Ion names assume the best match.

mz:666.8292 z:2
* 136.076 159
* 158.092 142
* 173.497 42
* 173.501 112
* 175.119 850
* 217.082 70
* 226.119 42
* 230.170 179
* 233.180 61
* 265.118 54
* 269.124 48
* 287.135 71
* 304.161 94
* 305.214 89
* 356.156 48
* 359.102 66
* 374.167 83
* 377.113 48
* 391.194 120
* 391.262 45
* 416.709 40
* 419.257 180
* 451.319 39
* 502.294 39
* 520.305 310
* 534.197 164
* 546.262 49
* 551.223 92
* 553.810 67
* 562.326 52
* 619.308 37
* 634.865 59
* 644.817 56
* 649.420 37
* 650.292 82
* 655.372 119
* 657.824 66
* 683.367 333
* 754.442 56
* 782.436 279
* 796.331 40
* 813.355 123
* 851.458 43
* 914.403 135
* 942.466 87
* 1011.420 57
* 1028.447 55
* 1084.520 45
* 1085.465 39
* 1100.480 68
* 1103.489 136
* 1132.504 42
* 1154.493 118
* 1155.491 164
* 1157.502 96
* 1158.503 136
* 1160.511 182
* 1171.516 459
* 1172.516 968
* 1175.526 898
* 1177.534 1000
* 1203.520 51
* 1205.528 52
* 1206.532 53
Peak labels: 175.119 y1; 683.367 b3; 520.305 b2; 782.436 b4; 419.257 b1; 534.197 y4-NH3; 136.076 imm(Y); 158.092 y1-NH3; 914.403 y7; 813.355 y6; 391.194 y3; 655.372 a3; 304.161 y2; 551.223 y4; 305.214 tag ion; 942.466 b5; 374.167 y3-NH3; 650.292 y5; 287.135 y2-NH3; 359.102 int. C(cam)SE-H2O; 657.824 p-H2O 2+; 754.442 a4; 377.113 int. C(cam)SE; 391.262 a1; 796.331 y6-NH3; 502.294 b2-H2O
Candidates, best first: {"(tmtpro)-NTYVC(cam)SER": "99%"}
PTMs: a TMTpro tag on the N-terminus and carbamidomethylation on C5 | Chemical formula: C49[13C]7H90N14[15N]2O19S | Mass error: -1.9 ppm | Backbone bonds with an ion: 7 of 7 | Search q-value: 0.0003 | Protein match: MAP/microtubule affinity-regulating kinase 3 (Mark3, Q8VHF0) | Position in protein: 506-513 | Measured neutral mass: 1331.644 Da

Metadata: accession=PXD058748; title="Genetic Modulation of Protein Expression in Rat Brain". The sample was taken from Rattus norvegicus. Sample details: material: whole brain. The protease used was trypsin. Which instrument and fragmentation? Orbitrap Fusion and HCD.